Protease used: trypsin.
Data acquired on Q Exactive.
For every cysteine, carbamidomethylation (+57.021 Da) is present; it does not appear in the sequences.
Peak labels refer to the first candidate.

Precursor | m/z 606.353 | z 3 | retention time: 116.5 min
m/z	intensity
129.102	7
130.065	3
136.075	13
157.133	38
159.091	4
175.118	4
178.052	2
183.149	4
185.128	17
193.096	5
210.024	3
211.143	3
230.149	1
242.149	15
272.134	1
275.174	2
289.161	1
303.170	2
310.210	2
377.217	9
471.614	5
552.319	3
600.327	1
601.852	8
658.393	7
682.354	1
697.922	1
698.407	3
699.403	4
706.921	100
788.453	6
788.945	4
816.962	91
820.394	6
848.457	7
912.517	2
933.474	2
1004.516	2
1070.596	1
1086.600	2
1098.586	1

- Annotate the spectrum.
  - 706.92: y(13)^2
- 816.96: y(15)^2
- 157.13: a(2)
- 185.13: b(2)
- 242.15: b(3)
- 136.08: immonium Y
- 601.85: y(11)^2
- 658.39: y(12)^2
- 848.46: y(8)
- 788.45: y(14)^2
- 175.12: y(1)
- 183.15: int(PL-28)
- 699.40: b(13)-18^2
- 698.41: y(13)-17^2
- 211.14: int(PL)
- 552.32: y(10)^2
- 1086.60: y(10)-17
- 310.21: int(PLV)
- 272.13: y(3)-17
- 289.16: y(3)

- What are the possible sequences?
  AIGYPLVVRPSYVLGGR (prob. 0.99)

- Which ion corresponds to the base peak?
  The ion y(13)^2 gives the peak at m/z 706.921; it corresponds to the last 13 residues (PLVVRPSYVLGGR), charge 2+.

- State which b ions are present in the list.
  b2 and b3.